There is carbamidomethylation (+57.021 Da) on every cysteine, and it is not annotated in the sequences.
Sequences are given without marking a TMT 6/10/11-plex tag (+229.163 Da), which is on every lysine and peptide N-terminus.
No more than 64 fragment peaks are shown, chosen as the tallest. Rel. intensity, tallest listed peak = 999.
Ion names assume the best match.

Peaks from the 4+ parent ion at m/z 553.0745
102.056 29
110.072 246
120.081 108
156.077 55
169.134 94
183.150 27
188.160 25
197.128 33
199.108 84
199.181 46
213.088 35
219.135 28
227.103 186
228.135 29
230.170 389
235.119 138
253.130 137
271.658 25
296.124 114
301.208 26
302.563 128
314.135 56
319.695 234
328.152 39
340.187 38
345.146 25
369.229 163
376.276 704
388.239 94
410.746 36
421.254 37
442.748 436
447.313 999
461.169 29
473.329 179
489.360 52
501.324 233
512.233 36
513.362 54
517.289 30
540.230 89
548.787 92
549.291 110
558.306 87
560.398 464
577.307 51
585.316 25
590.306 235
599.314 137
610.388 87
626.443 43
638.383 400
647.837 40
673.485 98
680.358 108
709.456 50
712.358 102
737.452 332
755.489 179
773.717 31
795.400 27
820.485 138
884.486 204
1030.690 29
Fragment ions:
| m/z | ion |
|---|---|
| 447.31 | y2+ |
| 376.28 | y1+ |
| 560.40 | y3+ |
| 442.75 | b6++ |
| 638.38 | b4+ |
| 230.17 | tag ion |
| 737.45 | b5+ |
| 110.07 | Imm-H |
| 590.31 | b9-H2O++ |
| 319.70 | b4++ |
| 501.32 | b3+ |
| 884.49 | b6+ |
| 227.10 | PE internal |
| 473.33 | a3+ |
| 369.23 | b5++ |
| 820.49 | b6-CH4SO+ |
| 599.31 | b9++ |
| 296.12 | PDT-H2O internal |
| 549.29 | b8++ 13C |
| 712.36 | b11++ |
| 673.49 | y4+ |
| 388.24 | b2+ |
| 548.79 | b8++ |
| 540.23 | PDTPE internal |
| 610.39 | a4+ |
| 199.11 | TP internal |
| 314.14 | PDT internal |
| 709.46 | a5+ |
| 647.84 | b10++ |
| 328.15 | TPE internal |
| 340.19 | PEI internal |
| 213.09 | PD internal |
| 102.06 | Imm-E |
| 461.17 | M(ox)PDT internal |
| 301.21 | b1+ |
Sequence: ASIHVM(ox)PDTPEILLAK (confidence 99%)
Modifications: oxidation on M6
Molecular formula: C94[13C]8H171N21[15N]2O28S
Error: +4.3 ppm
Cleavages seen: 14 of 15
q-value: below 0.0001
Measured neutral mass: 2208.269 Da
Order not fixed by the main ion series: P7-D8

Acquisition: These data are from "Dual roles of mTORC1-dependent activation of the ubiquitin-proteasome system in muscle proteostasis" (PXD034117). The biological material was derived from Mus musculus. Sample conditions: material: skeletal muscle. Protein digestion was performed with trypsin. The peptides were measured on Q Exactive HF.